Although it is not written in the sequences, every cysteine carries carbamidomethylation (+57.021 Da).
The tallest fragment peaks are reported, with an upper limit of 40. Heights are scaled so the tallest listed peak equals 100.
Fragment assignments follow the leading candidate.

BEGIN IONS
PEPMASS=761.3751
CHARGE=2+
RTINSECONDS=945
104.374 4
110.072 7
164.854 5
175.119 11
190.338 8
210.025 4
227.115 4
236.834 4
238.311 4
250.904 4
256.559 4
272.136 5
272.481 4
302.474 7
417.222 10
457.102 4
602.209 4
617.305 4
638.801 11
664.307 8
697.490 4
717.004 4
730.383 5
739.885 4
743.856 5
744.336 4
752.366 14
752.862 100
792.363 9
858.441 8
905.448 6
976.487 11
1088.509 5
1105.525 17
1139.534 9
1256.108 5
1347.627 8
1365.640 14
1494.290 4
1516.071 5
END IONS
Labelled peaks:
- 175.119: y1
- 417.222: y3
- 617.305: y5
- 730.383: y6
- 858.441: y7
- 1365.640: y11
- 664.307: b5
- 792.363: b6
- 905.448: b7
- 976.487: b8
- 1105.525: b9
- 1347.627: b11
- 272.136: y2-NH3
- 227.115: b2-NH3
- 1088.509: b9-NH3
- 752.366: prec-H2O++
- 752.862: prec-NH3++
Peptide: RSQYEQLAEQNR
Estimated probability: 99%
Lower-ranked matches: n/a
Mods: none
Molecular formula: C62H100N22O23
Calculated mass: 1520.7332 Da
Precursor mass error: +1.6 ppm
Share of listed intensity explained: 67%
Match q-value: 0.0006
Protein's organism: Homo sapiens
Cleavage: one end was not made by the enzyme

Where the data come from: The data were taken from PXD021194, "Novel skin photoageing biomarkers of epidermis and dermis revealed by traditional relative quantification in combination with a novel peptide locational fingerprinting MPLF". The sample was obtained from Homo sapiens. Proteolysis: trypsin. Mass spectrometer Q Exactive, fragmentation HCD.